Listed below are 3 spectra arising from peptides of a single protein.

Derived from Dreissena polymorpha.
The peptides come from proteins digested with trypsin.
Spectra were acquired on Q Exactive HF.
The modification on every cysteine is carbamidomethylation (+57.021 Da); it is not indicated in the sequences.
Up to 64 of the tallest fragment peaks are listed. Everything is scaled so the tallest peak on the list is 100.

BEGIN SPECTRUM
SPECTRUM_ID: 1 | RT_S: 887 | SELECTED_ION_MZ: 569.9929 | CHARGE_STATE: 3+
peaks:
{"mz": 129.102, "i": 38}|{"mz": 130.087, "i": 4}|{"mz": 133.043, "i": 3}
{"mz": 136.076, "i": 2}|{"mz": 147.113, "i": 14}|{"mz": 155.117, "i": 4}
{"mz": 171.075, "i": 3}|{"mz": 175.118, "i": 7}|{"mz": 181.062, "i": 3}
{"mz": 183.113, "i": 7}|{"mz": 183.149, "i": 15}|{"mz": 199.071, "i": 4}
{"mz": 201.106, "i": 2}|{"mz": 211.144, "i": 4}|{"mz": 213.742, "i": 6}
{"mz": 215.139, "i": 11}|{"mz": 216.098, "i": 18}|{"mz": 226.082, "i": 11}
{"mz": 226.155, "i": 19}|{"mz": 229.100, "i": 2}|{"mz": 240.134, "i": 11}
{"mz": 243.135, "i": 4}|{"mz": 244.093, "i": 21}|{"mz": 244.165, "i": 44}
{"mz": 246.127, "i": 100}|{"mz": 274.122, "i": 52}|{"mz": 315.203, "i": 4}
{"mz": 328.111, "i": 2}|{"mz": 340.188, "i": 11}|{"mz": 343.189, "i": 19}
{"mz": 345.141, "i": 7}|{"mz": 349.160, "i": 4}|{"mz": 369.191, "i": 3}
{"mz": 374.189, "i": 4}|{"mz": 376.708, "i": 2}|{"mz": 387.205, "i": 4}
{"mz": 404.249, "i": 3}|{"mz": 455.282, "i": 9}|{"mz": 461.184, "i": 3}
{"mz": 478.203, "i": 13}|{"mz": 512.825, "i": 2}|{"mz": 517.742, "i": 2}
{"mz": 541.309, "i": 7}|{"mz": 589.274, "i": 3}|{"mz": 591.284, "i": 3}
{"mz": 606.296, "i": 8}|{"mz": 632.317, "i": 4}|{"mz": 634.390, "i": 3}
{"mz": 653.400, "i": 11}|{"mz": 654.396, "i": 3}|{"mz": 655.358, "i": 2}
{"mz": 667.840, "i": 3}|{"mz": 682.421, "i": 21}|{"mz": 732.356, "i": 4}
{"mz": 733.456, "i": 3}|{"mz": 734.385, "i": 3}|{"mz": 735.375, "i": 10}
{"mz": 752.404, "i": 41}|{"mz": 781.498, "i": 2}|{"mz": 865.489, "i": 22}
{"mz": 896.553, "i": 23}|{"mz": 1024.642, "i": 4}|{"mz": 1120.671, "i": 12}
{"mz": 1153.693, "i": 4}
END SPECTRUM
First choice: NETPIEKPKKEVAPK, probability 99%
Peak assignments: y1-H2O at 129.10; y1-NH3 at 130.09; y1 at 147.11; a2 at 216.10; b2-H2O at 226.08; y2-H2O at 226.16; b2 at 244.09; y2 at 244.17; y3 at 315.20; b3-NH3 at 328.11; internal PIE at 340.19; b3 at 345.14; y12^3 at 455.28; y9^2 at 512.83; y6-H2O at 653.40; y12^2 at 682.42; y7-H2O at 781.50; y8 at 896.55; y9 at 1024.64; y10 at 1153.69
Probably mixed in: CIIPNHEKK/2 at m/z 569.81, with b2 at 274.12; b3 at 387.21; y3 at 404.25; y4 at 541.31; y6 at 752.40; y7 at 865.49

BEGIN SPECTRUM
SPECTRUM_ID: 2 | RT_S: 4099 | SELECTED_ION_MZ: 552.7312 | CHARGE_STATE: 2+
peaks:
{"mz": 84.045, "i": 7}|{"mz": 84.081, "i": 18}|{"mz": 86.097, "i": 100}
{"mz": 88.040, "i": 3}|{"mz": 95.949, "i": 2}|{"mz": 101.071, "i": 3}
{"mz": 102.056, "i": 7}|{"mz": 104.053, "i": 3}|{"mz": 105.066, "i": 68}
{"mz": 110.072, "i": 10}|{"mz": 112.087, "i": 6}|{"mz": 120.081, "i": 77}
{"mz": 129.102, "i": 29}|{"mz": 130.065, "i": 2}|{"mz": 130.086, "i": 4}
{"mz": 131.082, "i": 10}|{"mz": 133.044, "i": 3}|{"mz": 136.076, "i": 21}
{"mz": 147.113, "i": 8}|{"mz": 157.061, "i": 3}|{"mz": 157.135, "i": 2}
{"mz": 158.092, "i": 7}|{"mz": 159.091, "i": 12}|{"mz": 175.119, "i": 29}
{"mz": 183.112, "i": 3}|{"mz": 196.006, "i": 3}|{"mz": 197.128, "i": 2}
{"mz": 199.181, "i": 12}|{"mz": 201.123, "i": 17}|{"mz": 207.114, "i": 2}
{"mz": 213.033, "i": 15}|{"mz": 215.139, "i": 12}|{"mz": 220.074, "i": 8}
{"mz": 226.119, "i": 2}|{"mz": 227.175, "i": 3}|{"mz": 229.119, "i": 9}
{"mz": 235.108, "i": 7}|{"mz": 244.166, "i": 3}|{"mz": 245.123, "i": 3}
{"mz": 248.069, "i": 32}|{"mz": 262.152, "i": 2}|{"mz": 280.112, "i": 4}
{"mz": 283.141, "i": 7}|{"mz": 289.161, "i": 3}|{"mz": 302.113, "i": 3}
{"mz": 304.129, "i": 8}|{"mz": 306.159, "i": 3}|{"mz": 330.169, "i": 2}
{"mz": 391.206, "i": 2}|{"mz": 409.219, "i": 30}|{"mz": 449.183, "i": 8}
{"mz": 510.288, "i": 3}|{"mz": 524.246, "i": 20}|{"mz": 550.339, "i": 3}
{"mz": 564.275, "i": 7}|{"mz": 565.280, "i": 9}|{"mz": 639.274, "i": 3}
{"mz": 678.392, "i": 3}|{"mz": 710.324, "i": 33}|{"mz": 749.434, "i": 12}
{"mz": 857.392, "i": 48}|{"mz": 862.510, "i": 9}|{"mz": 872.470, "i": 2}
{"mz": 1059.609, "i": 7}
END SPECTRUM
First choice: SCFWDFSR, probability 99%
Peak assignments: immonium D at 88.04; immonium R-NH3 at 112.09; immonium F at 120.08; immonium C(cam) at 133.04; y1-NH3 at 158.09; immonium W at 159.09; y1 at 175.12; a2 at 220.07; y2-NH3 at 245.12; b2 at 248.07; y2 at 262.15; y3-H2O at 391.21; y3 at 409.22; internal FWD at 449.18; y4 at 524.25; y5 at 710.32; y6 at 857.39

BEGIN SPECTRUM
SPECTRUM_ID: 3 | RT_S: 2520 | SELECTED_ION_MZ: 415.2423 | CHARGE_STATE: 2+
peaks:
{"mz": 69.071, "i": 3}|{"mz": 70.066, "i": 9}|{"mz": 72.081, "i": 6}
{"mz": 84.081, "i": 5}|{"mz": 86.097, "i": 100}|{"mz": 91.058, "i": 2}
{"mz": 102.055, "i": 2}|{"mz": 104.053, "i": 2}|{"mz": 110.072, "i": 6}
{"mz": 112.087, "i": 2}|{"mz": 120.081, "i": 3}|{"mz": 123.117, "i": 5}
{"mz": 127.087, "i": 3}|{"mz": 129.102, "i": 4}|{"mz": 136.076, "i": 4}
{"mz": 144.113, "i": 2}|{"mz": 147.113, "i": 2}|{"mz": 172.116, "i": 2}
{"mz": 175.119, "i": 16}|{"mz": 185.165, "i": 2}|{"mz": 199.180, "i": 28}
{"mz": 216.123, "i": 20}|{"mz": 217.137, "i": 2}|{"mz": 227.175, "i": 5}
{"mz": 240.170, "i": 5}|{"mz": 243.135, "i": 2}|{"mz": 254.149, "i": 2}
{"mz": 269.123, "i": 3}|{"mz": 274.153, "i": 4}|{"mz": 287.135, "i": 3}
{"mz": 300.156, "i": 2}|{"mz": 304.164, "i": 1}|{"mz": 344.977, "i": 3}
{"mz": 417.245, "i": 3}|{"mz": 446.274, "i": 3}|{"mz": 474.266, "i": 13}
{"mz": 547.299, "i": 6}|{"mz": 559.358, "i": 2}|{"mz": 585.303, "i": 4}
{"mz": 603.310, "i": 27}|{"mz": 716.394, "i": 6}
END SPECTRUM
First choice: ILEGLER, probability 99%
Peak assignments: immonium L/I at 86.10; immonium E at 102.06; immonium R-NH3 at 112.09; y1 at 175.12; a2 at 199.18; b2 at 227.18; internal LE at 243.14; y2-NH3 at 287.14; internal LEG at 300.16; y2 at 304.16; y3 at 417.25; y4 at 474.27; y5-H2O at 585.30; y5 at 603.31; y6 at 716.39

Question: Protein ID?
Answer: Microtubule-associated protein futsch (DPMN_103399, A0A9D4H9P8).